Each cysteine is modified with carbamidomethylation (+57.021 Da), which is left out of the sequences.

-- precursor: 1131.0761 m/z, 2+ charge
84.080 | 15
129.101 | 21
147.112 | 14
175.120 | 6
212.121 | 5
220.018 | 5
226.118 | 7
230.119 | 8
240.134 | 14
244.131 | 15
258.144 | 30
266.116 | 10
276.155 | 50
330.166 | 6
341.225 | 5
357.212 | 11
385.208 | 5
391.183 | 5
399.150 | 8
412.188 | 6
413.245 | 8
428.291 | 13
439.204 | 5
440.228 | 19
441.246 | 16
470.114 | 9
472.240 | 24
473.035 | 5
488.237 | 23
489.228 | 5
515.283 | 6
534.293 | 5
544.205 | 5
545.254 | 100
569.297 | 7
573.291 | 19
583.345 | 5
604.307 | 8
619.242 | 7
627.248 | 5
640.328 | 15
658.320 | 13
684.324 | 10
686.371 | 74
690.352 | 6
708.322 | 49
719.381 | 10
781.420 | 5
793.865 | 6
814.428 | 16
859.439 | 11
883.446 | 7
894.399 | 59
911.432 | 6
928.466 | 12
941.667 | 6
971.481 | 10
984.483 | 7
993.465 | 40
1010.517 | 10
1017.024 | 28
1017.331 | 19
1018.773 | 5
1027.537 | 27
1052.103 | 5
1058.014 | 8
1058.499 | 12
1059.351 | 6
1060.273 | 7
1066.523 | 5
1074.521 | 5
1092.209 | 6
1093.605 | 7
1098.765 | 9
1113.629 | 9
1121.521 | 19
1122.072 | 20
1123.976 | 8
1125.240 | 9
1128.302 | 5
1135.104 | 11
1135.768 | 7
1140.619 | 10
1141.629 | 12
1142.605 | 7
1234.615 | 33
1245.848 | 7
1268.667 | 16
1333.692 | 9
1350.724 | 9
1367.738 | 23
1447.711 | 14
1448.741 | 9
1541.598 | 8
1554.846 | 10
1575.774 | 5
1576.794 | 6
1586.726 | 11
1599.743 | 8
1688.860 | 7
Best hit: LDKDTLQNVLQVWYGPDEK (confidence 0.99)
Precursor error: +0.0 ppm
Share of listed intensity explained: 64%
Backbone bonds with an ion: 18 of 18
Precursor neutral mass: 2260.138 Da
Residues the ladder does not order: none
Interpreted peaks: 84.080 immonium K-NH3, 129.101 y1-H2O, 147.112 y1, 244.131 internal-DK, 258.144 y2-H2O, 276.155 y2, 330.166 internal-DTL, 357.212 b3, 391.183 y3, 399.150 internal-GPDE, 472.240 b4, 488.237 y4, 545.254 y5, 573.291 b5, 686.371 b6, 708.322 y6, 814.428 b7, 894.399 y7, 911.432 b8-NH3, 928.466 b8, 984.483 b17-H2O++, 993.465 y8, 1010.517 b9-NH3, 1017.024 y17++, 1027.537 b9, 1058.014 b18++, 1074.521 y18++, 1121.521 y9, 1122.072 precursor-H2O++, 1140.619 b10, 1141.629 b10 iso1, 1234.615 y10, 1268.667 b11, 1333.692 y11, 1350.724 b12-NH3, 1367.738 b12, 1447.711 y12, 1575.774 y13, 1688.860 y14

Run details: Proteins were subjected to digestion with trypsin. The experiment used CID for fragmentation.